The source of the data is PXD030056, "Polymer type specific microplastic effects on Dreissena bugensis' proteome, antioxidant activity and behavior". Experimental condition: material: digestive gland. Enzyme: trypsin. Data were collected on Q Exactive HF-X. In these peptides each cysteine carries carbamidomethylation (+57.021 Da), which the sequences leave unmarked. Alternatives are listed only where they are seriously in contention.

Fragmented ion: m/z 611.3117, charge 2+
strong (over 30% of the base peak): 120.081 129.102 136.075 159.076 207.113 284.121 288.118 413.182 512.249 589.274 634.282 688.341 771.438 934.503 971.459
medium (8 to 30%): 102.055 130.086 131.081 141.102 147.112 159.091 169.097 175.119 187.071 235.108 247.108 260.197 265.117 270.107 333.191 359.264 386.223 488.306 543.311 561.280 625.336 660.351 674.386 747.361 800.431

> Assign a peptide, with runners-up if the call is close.
1. TGEYPWEVIK | firm

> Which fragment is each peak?
102.055	imm(E)
129.102	y1-H2O+
130.086	y1-NH3+
131.081	a2+
136.075	imm(Y)
147.112	y1+
159.076	b2+
159.091	imm(W)
187.071	internal GE
260.197	y2+
270.107	b3-H2O+
288.118	b3+
359.264	y3+
386.223	y6++
413.182	internal PWE
488.306	y4+
512.249	internal PWEV
625.336	internal PWEVI
674.386	y5+
771.438	y6+
934.503	y7+

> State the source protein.
Medium-chain specific acyl-CoA dehydrogenase, mitochondrial (DPMN_179568, A0A9D4IKW3, Dreissena polymorpha), residues 72 to 81.

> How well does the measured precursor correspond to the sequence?
Against the calculated m/z of 611.3111, the error is +0.9 ppm.